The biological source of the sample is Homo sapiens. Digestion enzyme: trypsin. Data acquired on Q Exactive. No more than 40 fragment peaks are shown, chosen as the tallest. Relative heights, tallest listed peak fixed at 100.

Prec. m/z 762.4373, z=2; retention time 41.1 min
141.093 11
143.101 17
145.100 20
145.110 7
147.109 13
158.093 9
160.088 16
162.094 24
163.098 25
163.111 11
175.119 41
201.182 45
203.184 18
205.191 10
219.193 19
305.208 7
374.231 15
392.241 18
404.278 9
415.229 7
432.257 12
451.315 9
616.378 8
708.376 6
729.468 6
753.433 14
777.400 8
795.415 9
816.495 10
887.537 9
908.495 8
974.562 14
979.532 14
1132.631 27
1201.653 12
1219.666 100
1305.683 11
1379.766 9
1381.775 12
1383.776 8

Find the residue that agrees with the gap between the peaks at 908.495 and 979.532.
The gap equals 71.037 and corresponds to alanine (A), which has a residue mass of 71.037.

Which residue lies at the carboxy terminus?
R = arginine.

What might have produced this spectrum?
[+304.2054]-SGTSASLAISGLR (99%)

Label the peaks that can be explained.
158.093 = y1-NH3, 175.119 = y1, 392.241 = b1, 415.229 = y4-NH3, 432.257 = y4, 616.378 = y6, 708.376 = b5, 729.468 = y7, 753.433 = parent-H2O++, 777.400 = b6-H2O, 795.415 = b6, 816.495 = y8, 887.537 = y9, 908.495 = b7, 974.562 = y10, 979.532 = b8, 1132.631 = y12

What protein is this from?
Immunoglobulin lambda variable 1-47 (IGLV1-47, P01700), residues 87 to 99.

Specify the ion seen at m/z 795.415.
The signal at m/z 795.415 is annotated b6: the first 6 residues (SGTSAS), charge 1+.

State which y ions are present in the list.
y1, y4, y6, y7, y8, y9, y10 and y12.

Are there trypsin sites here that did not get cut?
Count: 0.